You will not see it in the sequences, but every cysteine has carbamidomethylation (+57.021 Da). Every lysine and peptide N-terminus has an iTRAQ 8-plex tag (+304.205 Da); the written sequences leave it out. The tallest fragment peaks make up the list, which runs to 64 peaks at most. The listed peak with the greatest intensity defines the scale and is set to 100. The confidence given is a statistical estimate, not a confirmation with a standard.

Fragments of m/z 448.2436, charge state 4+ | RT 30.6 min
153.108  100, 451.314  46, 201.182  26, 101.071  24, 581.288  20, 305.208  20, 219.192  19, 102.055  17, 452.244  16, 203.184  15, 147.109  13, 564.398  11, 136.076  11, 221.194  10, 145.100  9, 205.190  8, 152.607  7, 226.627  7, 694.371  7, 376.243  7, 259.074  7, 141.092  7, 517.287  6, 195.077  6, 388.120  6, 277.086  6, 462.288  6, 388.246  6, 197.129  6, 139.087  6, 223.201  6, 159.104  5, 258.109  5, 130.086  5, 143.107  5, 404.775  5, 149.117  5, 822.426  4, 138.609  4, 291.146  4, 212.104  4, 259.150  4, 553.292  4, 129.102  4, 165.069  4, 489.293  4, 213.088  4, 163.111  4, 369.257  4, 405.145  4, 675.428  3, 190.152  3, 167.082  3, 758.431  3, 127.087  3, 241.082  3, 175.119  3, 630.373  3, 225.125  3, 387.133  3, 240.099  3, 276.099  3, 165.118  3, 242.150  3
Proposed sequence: M(+15.99)EIQEM(+15.99)QLK
ID confidence: 50%
Alternatives: M(+15.99)ELQEM(+15.99)QLK (prob. 50%)
I/L variants: identical fragment masses.
Measured neutral mass: 1788.945 Da
Fragment assignments for the first candidate: 101.071 is imm. Q, 102.055 is imm. E, 305.208 is whole tag, 451.314 is y_1, 452.244 is b_1, 517.287 is b_2-CH4SO, 553.292 is a_2, 564.398 is y_2, 581.288 is b_2, 630.373 is b_3-CH4SO, 675.428 is y_3-NH3, 694.371 is b_3, 758.431 is b_4-CH4SO, 822.426 is b_4

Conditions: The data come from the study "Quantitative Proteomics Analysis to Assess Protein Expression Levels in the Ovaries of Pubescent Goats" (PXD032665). The analysed material came from Capra hircus. The study compares ovarian protein abundance between prepubertal and pubertal goats of an indigenous breed to find proteins linked to puberty onset. Left ovaries from three prepubertal and three pubertal goats were labelled with iTRAQ, pooled and analysed together by LC-MS/MS. The sample: strain: Anhui white goat; material: ovary; itraq mix: prepubertal and pubertal ovaries. The protease used was trypsin. Instrument used: Q Exactive HF.